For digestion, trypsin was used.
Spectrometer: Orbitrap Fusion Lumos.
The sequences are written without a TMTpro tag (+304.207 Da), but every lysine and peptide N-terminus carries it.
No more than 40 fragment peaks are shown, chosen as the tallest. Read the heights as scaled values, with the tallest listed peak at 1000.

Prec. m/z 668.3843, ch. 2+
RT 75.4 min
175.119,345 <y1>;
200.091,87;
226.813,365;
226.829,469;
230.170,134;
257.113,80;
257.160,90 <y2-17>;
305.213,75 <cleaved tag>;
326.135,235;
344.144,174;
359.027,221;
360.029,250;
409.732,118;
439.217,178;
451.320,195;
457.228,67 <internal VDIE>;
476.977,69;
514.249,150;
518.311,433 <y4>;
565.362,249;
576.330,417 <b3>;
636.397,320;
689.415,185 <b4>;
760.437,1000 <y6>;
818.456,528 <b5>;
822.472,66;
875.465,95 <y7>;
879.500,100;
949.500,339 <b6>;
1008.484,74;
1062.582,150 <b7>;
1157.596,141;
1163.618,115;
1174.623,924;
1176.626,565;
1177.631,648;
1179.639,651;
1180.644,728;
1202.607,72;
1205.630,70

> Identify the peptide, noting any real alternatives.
{"GVDIEMIVR": "99%"}